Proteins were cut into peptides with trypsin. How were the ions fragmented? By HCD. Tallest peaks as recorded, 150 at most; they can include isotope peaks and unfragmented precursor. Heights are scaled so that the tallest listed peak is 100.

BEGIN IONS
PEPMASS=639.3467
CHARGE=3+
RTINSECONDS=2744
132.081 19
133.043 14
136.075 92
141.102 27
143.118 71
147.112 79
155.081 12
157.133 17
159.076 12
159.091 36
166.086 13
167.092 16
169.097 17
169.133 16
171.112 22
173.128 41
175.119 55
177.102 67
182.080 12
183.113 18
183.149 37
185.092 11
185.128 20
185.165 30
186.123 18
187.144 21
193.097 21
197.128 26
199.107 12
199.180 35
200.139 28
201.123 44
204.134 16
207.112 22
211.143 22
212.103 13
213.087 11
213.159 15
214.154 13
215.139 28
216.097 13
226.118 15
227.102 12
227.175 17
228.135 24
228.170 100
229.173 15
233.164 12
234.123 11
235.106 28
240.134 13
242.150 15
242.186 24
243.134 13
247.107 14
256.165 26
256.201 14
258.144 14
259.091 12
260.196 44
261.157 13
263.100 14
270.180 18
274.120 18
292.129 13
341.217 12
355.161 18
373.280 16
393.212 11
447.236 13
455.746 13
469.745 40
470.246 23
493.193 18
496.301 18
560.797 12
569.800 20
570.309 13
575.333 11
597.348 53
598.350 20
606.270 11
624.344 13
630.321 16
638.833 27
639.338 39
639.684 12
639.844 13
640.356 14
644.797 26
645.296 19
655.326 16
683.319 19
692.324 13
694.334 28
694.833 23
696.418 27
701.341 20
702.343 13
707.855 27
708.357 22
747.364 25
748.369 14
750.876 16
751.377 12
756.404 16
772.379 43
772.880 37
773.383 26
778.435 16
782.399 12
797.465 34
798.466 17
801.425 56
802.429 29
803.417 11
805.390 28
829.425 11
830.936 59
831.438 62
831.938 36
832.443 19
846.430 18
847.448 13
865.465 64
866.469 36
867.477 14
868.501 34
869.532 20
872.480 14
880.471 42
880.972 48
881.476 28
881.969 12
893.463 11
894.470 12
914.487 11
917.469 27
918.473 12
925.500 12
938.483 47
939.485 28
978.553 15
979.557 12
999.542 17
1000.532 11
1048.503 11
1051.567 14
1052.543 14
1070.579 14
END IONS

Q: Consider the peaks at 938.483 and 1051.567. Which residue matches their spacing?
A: Difference 113.084, in line with leucine or isoleucine (L/I) (residue mass 113.084).

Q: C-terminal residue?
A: That is lysine (K).

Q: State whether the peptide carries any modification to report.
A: Yes. The peptide carries the following: carbamidomethylation on the N-terminus.

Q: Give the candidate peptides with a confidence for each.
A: (cam)-VVYRPEHISFEELLK (prob. 85%)

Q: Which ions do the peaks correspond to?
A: 147.11: y1 +K | 260.20: y2 +L | 373.28: y3 +L | 187.14: y3^2 | 778.44: y6 +FEE | 865.47: y7 +S | 978.55: y8 +I | 830.94: y13^2 | 880.47: y14^2 +V | 256.17: b2 +(cam)-VV | 575.33: b4 +YR | 801.43: b6 +PE | 938.48: b7 +H | 469.75: b7^2 | 1051.57: b8 +I | 569.80: b9^2 +S | 707.86: b11^2 +FE | 772.38: b12^2 +E | 242.19: y2-H2O | 847.45: y7-H2O | 560.80: b9-H2O^2 | 228.17: a2 | 493.19: int(SFEE) | 136.08: Y immonium | 229.17: a2 M+1 | 470.25: b7^2 M+1 | 708.36: b11^2 M+1 | 772.88: b12^2 M+1 | 773.38: b12^2 M+2 | 802.43: b6 M+1 | 831.44: y13^2 M+1 | 831.94: y13^2 M+2 | 832.44: y13^2 M+3 | 866.47: y7 M+1 | 867.48: y7 M+2 | 880.97: y14^2 M+1 | 881.48: y14^2 M+2 | 939.49: b7 M+1 | 979.56: y8 M+1

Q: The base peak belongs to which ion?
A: The identity of the m/z 228.170 peak is a2: the first 2 residues (VV), charge 1+, minus CO.

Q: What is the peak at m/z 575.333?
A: Identity of m/z 575.333: b4 - the first 4 residues (VVYR), charge 1+.

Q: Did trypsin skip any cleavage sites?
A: The peptide contains none.